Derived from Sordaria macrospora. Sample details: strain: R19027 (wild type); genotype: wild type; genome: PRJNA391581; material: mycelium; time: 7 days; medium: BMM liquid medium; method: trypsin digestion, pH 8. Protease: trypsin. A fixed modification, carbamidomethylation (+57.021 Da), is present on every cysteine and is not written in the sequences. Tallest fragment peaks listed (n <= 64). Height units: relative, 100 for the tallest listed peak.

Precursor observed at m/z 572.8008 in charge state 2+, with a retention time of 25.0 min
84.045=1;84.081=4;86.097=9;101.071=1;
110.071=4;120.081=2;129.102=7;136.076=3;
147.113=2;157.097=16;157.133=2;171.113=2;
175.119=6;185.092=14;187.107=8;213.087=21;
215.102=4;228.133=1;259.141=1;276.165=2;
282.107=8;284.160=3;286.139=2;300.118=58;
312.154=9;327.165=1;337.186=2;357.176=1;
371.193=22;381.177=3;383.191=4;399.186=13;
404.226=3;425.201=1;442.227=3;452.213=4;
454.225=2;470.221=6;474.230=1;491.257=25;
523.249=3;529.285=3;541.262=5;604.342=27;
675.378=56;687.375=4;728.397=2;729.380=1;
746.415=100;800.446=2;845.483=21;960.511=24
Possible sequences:
#1 SPDVAAISQTR, 99%
PTMs: none; Molecular formula: C47H81N15O18; Protein: laccase (SMACR_06098, A0A8S8ZT16); Observed mass: 1143.587 Da; Order not shown by the fragments: none
Fragment ions: 84.045 immonium Q-NH3, 86.097 immonium L/I, 101.071 immonium Q, 157.097 a(2), 171.113 VA internal, 175.119 y(1), 185.092 b(2), 187.107 DV-CO internal, 213.087 PD internal, 215.102 DV internal, 259.141 y(2)-NH3, 276.165 y(2), 282.107 b(3)-H2O, 286.139 DVA internal, 300.118 b(3), 312.154 PDV internal, 357.176 DVAA internal, 371.193 a(4), 381.177 b(4)-H2O, 383.191 PDVA internal, 399.186 b(4), 404.226 y(3), 442.227 a(5), 452.213 b(5)-H2O, 470.221 b(5), 474.230 y(4)-NH3, 491.257 y(4), 523.249 b(6)-H2O, 529.285 y(10)^2, 541.262 b(6), 604.342 y(5), 675.378 y(6), 728.397 y(7)-H2O, 746.415 y(7), 845.483 y(8), 960.511 y(9)